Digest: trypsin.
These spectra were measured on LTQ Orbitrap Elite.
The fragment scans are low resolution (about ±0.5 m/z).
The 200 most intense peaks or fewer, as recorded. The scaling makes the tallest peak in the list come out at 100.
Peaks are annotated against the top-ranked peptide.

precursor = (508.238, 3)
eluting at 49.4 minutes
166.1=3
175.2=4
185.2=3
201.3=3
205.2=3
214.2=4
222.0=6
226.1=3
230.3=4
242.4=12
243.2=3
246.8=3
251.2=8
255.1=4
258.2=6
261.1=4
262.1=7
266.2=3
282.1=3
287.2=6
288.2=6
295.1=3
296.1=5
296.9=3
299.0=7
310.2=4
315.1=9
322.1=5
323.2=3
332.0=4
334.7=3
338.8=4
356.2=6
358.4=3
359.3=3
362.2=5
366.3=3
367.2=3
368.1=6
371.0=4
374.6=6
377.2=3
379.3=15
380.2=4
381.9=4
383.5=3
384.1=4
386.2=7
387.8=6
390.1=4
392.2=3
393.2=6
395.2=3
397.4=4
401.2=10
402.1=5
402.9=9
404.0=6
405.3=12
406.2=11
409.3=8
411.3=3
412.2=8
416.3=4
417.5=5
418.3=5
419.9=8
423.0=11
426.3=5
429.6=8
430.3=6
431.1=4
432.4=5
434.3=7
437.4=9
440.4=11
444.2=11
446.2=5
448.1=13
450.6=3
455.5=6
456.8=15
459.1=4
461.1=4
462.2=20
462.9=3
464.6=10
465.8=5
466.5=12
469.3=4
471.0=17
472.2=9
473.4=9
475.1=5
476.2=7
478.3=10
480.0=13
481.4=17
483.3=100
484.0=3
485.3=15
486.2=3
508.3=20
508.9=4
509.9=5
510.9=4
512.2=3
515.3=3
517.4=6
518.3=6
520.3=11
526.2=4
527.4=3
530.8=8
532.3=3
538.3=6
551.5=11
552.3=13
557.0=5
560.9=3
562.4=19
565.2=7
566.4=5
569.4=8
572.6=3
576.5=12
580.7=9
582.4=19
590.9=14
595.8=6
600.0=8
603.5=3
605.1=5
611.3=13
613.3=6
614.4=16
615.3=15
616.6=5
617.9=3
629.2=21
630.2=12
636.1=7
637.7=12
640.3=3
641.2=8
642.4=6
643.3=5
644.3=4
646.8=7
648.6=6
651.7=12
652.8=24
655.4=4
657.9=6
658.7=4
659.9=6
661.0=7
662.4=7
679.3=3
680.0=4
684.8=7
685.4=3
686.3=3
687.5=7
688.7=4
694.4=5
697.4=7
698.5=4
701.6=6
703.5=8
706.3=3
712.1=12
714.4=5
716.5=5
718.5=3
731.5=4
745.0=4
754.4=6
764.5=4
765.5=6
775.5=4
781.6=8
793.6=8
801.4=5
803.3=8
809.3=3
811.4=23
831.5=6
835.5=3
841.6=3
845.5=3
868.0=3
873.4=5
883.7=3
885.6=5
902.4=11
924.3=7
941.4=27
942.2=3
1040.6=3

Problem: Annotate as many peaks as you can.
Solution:
- y5^2, 242.4
- y3, 315.1
- b3, 366.3
- y4, 386.2
- b8-H2O^2, 462.2
- y5, 483.3
- b5, 552.3
- b10^2, 569.4
- y6, 582.4
- y12^2, 652.8
- y7, 697.4
- y7+i, 698.5
- y8, 811.4
- b8, 941.4
- b8+i, 942.2

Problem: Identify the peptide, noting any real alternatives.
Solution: FAFDAC(cam)NDVPAAPK
Confidence: 0.99

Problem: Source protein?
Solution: Scaffold attachment factor B1 (Safb, O88453, Rattus norvegicus), residues 379 to 392 (not unique: other genes encoding it, 1).